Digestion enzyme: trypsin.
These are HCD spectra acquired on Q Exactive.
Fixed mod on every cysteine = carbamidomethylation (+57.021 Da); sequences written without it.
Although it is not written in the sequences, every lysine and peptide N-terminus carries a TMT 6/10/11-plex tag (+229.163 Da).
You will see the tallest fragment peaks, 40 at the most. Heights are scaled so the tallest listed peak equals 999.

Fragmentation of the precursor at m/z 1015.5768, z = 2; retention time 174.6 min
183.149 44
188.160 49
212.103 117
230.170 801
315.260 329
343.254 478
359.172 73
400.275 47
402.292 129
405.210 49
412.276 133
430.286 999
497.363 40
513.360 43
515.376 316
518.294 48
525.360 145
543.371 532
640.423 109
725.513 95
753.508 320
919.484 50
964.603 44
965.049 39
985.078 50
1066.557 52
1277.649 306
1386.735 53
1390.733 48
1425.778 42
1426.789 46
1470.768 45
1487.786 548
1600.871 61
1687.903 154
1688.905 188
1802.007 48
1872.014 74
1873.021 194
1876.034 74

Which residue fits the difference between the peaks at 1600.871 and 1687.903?
The two peaks differ by 87.032; this matches serine (S), residue mass 87.032.

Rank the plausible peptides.
- ISLPLPNFSSLNLRET | high, 99%

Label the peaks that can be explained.
y3 = 405.210, y4 = 518.294, y8 = 919.484, y9 = 1066.557, y11 = 1277.649, y12 = 1390.733, y13 = 1487.786, y14 = 1600.871, y15 = 1687.903, b1 = 343.254, b2 = 430.286, b3 = 543.371, b4 = 640.423, b5 = 753.508, b7 = 964.603, y13-NH3 = 1470.768, b2-H2O = 412.276, b3-H2O = 525.360, a1 = 315.260, a2 = 402.292, a3 = 515.376, a5 = 725.513, internal PN = 212.103, internal PNF = 359.172, tag ion = 230.170, y15 13C = 1688.905